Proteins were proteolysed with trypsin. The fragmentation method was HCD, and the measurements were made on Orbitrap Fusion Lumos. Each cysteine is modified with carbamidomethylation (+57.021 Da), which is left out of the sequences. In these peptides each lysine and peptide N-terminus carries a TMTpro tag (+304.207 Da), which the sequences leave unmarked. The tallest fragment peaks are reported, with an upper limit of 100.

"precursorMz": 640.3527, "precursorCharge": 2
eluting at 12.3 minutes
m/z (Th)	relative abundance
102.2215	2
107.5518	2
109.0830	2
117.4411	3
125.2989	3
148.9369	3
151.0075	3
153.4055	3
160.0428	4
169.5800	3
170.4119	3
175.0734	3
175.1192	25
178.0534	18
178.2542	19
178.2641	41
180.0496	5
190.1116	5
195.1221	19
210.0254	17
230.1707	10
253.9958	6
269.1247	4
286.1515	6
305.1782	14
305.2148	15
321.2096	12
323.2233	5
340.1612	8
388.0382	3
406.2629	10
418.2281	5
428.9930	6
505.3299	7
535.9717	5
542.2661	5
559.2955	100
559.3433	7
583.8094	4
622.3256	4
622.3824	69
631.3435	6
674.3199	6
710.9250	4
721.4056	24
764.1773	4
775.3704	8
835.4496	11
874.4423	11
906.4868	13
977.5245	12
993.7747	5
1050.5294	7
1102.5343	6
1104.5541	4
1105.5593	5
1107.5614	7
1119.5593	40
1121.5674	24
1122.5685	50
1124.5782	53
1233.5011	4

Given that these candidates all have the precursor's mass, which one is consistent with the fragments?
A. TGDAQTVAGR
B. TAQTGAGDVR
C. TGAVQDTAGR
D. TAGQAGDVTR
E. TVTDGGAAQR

The answer is E, TVTDGGAAQR. Counting the matched b and y ions gives 6 for A, 4 for B, 5 for C, 4 for D and 11 for E.

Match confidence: firm
Labelled peaks:
mz,ion
175.12,y1
559.30,y6
674.32,y7
775.37,y8
874.44,y9
406.26,b1
505.33,b2
721.41,b4
835.45,b6
906.49,b7
977.52,b8
286.15,y2-NH3
542.27,y6-NH3
631.34,p-H2O(2+)
305.21,whole tag